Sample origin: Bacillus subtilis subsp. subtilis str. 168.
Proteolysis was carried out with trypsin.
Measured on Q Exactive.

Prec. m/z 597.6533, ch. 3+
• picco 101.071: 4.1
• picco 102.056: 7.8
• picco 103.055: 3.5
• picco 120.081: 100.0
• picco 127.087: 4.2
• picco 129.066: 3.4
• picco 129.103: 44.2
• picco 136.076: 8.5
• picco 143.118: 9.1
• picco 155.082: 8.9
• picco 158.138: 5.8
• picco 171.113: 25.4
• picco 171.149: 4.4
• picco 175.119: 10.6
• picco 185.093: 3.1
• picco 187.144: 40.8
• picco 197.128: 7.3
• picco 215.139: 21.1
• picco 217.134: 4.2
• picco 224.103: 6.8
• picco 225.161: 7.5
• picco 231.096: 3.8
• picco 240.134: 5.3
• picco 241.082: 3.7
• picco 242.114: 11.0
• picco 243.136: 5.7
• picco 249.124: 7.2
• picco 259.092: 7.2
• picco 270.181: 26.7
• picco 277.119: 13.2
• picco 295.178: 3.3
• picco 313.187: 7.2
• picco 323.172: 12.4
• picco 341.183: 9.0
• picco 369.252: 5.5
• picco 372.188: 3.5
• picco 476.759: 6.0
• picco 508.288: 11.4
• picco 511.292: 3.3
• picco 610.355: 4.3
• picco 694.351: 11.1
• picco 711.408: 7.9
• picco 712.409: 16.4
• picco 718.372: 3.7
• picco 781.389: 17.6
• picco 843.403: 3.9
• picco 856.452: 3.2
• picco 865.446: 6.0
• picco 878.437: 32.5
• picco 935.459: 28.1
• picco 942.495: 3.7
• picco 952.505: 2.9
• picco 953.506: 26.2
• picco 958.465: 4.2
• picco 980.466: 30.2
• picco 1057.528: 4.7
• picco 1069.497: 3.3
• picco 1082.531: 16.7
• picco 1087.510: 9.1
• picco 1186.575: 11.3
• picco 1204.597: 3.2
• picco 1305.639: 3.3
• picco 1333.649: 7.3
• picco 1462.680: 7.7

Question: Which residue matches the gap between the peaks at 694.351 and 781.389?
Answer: Observed 87.038, residue mass 87.032, matched to serine (S).

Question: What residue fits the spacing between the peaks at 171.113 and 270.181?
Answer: Here the gap is 99.068, a match for valine (V) with its residue mass of 99.068.

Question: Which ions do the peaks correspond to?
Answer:
- 175.119: y1
- 508.288: y4
- 694.351: y6
- 781.389: y7
- 878.437: y8
- 935.459: y9
- 1082.531: y10
- 171.113: b2
- 270.181: b3
- 369.252: b4
- 610.355: b7
- 143.118: a2
- 127.087: internal PG-CO
- 155.082: internal PG
- 185.093: internal PS
- 197.128: internal VP
- 224.103: internal PGS-H2O
- 242.114: internal PGS
- 341.183: internal VPGS
- 102.056: imm E
- 120.081: imm F
- 136.076: imm Y

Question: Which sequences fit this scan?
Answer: VAVVPGSVFGPSGEGYIR
Reliability: firm

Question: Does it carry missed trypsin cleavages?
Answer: There are none.

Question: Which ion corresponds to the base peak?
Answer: m/z 120.081 is assigned as imm F, that is, the immonium ion of phenylalanine.